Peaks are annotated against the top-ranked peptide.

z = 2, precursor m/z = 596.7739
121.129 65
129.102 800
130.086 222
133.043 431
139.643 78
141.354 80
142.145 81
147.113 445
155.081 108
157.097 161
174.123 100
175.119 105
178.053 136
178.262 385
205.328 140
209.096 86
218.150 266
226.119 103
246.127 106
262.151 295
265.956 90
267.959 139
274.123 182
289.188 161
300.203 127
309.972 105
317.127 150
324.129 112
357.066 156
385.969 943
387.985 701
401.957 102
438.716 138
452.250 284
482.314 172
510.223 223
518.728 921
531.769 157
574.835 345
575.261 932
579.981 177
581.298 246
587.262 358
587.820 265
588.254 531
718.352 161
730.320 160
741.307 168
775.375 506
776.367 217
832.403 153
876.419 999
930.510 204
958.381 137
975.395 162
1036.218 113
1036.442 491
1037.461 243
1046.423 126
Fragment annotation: 129.102 [a1], 130.086 [y1-NH3], 133.043 [immonium C(cam)], 147.113 [y1], 157.097 [b1], 218.150 [y2], 289.188 [y3], 317.127 [b2], 324.129 [int. GHE], 438.716 [y8^2], 452.250 [y4], 510.223 [y9-NH3^2], 518.728 [y9^2], 581.298 [y5], 588.254 [prec-NH3^2], 718.352 [y6], 741.307 [b6], 775.375 [y7], 876.419 [y8], 975.395 [b8], 1036.442 [y9], 1046.423 [b9]
Call: [Carbamyl]-LC[Carbamidomethyl]TGHEYAAK (very likely)
PTMs: carbamylation on the N-terminus and carbamidomethylation on C2
Chemical formula: C50H77N15O17S
Calculated mass: 1191.5343 Da
Bond coverage: 9 of 9
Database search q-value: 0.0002
Source protein: Calcium/calmodulin-dependent protein kinase type II subunit beta (Camk2b, P28652)
Location: 34-43
Measured neutral mass: 1191.533 Da
Order not fixed by the main ion series: none

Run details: The sample under study is from Mus musculus. Sample conditions: material: brain; time: adult; extract: 80S ribosome (monosome) proteins. Digestion: trypsin. MS/MS on Orbitrap Fusion Lumos, fragmentation by HCD.